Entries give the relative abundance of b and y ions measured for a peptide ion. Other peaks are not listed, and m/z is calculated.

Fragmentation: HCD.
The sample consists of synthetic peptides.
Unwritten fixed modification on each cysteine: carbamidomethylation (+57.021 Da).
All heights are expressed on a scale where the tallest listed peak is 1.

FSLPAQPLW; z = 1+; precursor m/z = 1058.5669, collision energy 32
> 205.097 [0.186] [y1]
> 235.108 [0.044] [b2]
> 318.181 [0.343] [y2]
> 348.192 [0.040] [b3]
> 415.234 [1.000] [y3]
> 445.245 [0.067] [b4]
> 516.282 [0.060] [b5]
> 543.293 [0.107] [y4]
> 614.330 [0.009] [y5]
> 644.340 [0.097] [b6]
> 711.382 [0.317] [y6]
> 741.393 [0.036] [b7]
> 824.466 [0.063] [y7]
> 854.477 [0.018] [b8]

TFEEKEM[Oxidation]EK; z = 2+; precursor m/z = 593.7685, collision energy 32
> 147.113 [0.862] [y1]
> 249.123 [0.837] [b2]
> 276.155 [0.110] [y2]
> 543.245 [0.603] [y8^2+]
> 552.233 [0.250] [y4]
> 680.328 [0.221] [y5]
> 809.371 [0.322] [y6]
> 938.414 [1.000] [y7]

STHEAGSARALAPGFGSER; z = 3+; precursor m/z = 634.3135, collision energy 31
> 175.119 [0.114] [y1]
> 189.087 [0.047] [b2]
> 292.127 [0.051] [b6^2+]
> 298.145 [0.016] [y5^2+]
> 326.146 [0.187] [b3]
> 375.182 [0.146] [y7^2+]
> 410.701 [0.019] [y8^2+]
> 448.215 [0.033] [y4]
> 449.212 [0.037] [b9^2+]
> 455.188 [0.197] [b4]
> 484.731 [0.054] [b10^2+]
> 526.226 [0.067] [b5]
> 541.273 [0.084] [b11^2+]
> 576.791 [0.127] [b12^2+]
> 595.283 [0.024] [y5]
> 616.331 [0.036] [y12^2+]
> 652.305 [0.044] [y6]
> 653.829 [0.020] [b14^2+]
> 659.847 [0.049] [y13^2+]
> 688.357 [0.444] [y14^2+]
> 723.876 [0.946] [y15^2+]
> 727.363 [0.016] [b15^2+]
> 749.358 [0.204] [y7]
> 788.397 [1.000] [y16^2+]
> 820.395 [0.064] [y8]
> 856.927 [0.268] [y17^2+]
> 933.479 [0.024] [y9]
> 1004.516 [0.025] [y10]
> 1152.576 [0.036] [b12]

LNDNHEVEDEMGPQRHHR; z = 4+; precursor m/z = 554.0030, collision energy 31
> 175.119 [0.484] [y1]
> 228.134 [0.077] [b2]
> 296.495 [0.040] [y7^3+]
> 303.173 [0.064] [y4^2+]
> 415.728 [0.060] [y6^2+]
> 444.239 [0.214] [y7^2+]
> 509.759 [0.498] [y8^2+]
> 574.281 [0.770] [y9^2+]
> 586.269 [0.209] [y14^3+]
> 605.338 [0.164] [y4]
> 624.284 [0.088] [y15^3+]
> 631.794 [0.451] [y10^2+]
> 662.626 [0.373] [y16^3+]
> 696.315 [0.393] [y11^2+]
> 700.640 [1.000] [y17^3+]
> 723.306 [0.060] [b6]
> 745.849 [0.397] [y12^2+]
> 810.371 [0.401] [y13^2+]
> 878.900 [0.071] [y14^2+]